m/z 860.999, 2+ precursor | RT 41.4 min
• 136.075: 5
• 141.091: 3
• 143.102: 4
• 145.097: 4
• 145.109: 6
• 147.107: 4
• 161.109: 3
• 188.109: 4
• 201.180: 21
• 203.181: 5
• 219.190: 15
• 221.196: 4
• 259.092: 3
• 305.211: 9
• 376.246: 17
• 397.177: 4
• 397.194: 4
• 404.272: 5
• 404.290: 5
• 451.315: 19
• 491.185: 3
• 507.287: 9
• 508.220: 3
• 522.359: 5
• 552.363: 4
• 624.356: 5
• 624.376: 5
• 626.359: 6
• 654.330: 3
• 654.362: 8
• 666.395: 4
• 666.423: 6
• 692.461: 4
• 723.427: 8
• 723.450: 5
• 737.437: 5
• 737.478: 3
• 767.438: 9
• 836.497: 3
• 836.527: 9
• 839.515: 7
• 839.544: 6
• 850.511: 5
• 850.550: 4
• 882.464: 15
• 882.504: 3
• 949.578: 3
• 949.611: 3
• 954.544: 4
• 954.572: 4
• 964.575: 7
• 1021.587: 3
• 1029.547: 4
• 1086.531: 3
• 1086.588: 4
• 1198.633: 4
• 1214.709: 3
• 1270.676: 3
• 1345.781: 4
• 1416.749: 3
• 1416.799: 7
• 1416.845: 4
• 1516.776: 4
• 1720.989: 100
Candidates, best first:
1. [+304.2054]-AMFIDFGLAK[+304.2054], 0.99
PTMs: an iTRAQ 8-plex tag on the N-terminus and an iTRAQ 8-plex tag on K10
Elemental formula: C67[13C]14H129N17[15N]2O19S
Monoisotopic mass: 1719.9843 Da
Matched intensity: 48%
Backbone bonds with an ion: 8 of 9
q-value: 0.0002
Precursor neutral mass: 1719.983 Da
Fragment matches: 451.315 [y(1)], 522.359 [y(2)], 692.461 [y(4)], 839.515 [y(5)], 954.544 [y(6)], 1214.709 [y(8)], 376.246 [b(1)], 507.287 [b(2)], 654.362 [b(3)], 767.438 [b(4)], 882.464 [b(5)], 1029.547 [b(6)], 1270.676 [b(9)], 626.359 [a(3)], 1720.989 [prec], 305.211 [intact tag]

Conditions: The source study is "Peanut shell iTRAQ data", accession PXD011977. The sample was obtained from Arachis hypogaea. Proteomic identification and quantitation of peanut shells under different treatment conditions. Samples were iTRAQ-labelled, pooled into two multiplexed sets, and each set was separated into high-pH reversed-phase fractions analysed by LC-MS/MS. Conditions of this sample: run type: fraction series; material: shell; extract: high-pH reversed-phase peptide fraction; itraq channels: mixed treatment conditions. The protease used was trypsin. Instrument of acquisition: TripleTOF 5600.